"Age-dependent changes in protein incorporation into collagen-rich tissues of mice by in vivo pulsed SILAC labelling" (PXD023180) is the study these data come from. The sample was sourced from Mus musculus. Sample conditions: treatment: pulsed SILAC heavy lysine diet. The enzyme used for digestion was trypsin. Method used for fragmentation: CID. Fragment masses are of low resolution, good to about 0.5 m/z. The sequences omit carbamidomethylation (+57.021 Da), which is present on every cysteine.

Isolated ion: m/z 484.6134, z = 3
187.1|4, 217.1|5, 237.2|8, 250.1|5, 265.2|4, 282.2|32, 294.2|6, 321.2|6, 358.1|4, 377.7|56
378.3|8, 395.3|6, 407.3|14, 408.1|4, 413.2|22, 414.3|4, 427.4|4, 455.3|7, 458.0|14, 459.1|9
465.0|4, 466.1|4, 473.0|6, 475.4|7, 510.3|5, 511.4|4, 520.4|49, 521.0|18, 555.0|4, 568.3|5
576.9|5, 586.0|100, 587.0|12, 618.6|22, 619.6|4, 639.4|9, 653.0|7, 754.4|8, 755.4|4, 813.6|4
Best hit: FK[+6.0201]MPEMNIK[+6.0201]APK[+6.0201] - 99%
Calculated monoisotopic mass: 1450.8175 Da
Explained intensity: 54%
Cleavages seen: 8 of 11
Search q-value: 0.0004
Protein's organism: Mus musculus
Order taken from the database: M6-I8, P11-K12
Interpreted peaks:
187.1|4 [n/a], 217.1|5 [n/a], 237.2|8 [n/a], 250.1|5 [y2], 265.2|4 [b2-NH3], 282.2|32 [b2], 294.2|6 [n/a], 321.2|6 [y3], 358.1|4 [n/a], 377.7|56 [n/a]
378.3|8 [n/a], 395.3|6 [b3-H2O], 407.3|14 [y7(2+)], 408.1|4 [n/a], 413.2|22 [b3], 414.3|4 [b3 M+1], 427.4|4 [n/a], 455.3|7 [y4], 458.0|14 [n/a], 459.1|9 [n/a]
465.0|4 [n/a], 466.1|4 [n/a], 473.0|6 [n/a], 475.4|7 [n/a], 510.3|5 [b4], 511.4|4 [n/a], 520.4|49 [y9(2+)], 521.0|18 [n/a], 555.0|4 [n/a], 568.3|5 [n/a]
576.9|5 [n/a], 586.0|100 [y10(2+)], 587.0|12 [n/a], 618.6|22 [n/a], 619.6|4 [n/a], 639.4|9 [b5], 653.0|7 [y11(2+)], 754.4|8 [n/a], 755.4|4 [n/a], 813.6|4 [y7]